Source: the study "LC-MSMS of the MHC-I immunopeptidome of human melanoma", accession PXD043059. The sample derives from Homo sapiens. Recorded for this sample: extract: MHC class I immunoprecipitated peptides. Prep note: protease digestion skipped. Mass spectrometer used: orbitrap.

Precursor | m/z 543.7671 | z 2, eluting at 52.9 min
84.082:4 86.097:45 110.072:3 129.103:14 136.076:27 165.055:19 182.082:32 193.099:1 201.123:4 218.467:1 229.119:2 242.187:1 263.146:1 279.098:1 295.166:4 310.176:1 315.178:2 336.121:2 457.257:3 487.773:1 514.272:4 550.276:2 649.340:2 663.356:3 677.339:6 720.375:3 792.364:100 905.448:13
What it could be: {"SARAAGYDLY": "99%"}
PTMs: none; Calculated monoisotopic mass: 1085.5142 Da; Explained intensity: 82%; Bond coverage: 6 of 9; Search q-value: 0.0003; Protein match: Deoxyuridine 5'-triphosphate nucleotidohydrolase, mitochondrial (DUT, P33316); Protein positions: 130-139; Organism: Homo sapiens; Measured neutral mass: 1085.520 Da; Residues the ladder does not order: S1-R3
Marked peaks:
84.082 4 unknown
86.097 45 imm L/I
110.072 3 unknown
129.103 14 unknown
136.076 27 imm Y
165.055 19 unknown
182.082 32 y1
193.099 1 unknown
201.123 4 int. DL-CO
218.467 1 unknown
229.119 2 int. DL
242.187 1 unknown
263.146 1 unknown
279.098 1 int. YD
295.166 4 y2
310.176 1 unknown
315.178 2 b3
336.121 2 int. GYD
457.257 3 b5
487.773 1 unknown
514.272 4 b6
550.276 2 unknown
649.340 2 a7
663.356 3 unknown
677.339 6 b7
720.375 3 unknown
792.364 100 b8
905.448 13 b9